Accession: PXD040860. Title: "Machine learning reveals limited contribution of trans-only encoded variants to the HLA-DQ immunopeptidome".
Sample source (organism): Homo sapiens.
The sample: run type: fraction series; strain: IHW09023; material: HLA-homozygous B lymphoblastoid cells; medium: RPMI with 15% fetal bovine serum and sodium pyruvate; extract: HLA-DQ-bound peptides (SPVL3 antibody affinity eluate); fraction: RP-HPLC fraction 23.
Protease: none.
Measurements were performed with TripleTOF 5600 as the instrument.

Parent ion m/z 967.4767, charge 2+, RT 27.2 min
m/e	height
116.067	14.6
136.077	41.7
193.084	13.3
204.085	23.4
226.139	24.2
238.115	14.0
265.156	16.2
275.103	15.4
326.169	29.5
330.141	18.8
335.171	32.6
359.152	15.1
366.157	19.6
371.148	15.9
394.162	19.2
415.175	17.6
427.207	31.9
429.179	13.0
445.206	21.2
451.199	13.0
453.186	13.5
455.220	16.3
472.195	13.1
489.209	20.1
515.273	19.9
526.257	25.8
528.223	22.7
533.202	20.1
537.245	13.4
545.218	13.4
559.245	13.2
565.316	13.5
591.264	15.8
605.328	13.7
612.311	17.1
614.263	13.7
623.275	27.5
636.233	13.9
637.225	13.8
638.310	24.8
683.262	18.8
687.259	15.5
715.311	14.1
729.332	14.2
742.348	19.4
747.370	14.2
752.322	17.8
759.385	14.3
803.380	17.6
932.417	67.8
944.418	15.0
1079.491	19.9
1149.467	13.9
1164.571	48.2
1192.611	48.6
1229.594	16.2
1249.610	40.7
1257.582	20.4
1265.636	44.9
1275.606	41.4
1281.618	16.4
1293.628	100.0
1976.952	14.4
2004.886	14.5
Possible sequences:
* GPRAEEYEFLTPVEEAP (prob. 90%)
Modifications: none
Calculated mass: 1932.9105 Da
Mass error: +14.6 ppm
Matched intensity: 41%
Bonds covered: 7 of 16
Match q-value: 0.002
Protein's organism: Homo sapiens
Neutral mass: 1932.939 Da
Residues whose order the peaks leave open: G1-Y7, P12-V13, E14-A16
Fragment assignments:
| m/z | ion |
|---|---|
| 116.067 | y1 |
| 445.206 | y4 |
| 742.348 | y7 |
| 803.380 | b7 |
| 932.417 | b8 |
| 1079.491 | b9 |
| 1192.611 | b10 |
| 1293.628 | b11 |
| 526.257 | y5-H2O |
| 623.275 | b6-NH3 |
| 1275.606 | b11-H2O |
| 638.310 | b11-H2O^2 |
| 1164.571 | a10 |
| 1265.636 | a11 |
| 455.220 | internal PVEE |
| 136.077 | Imm-Y |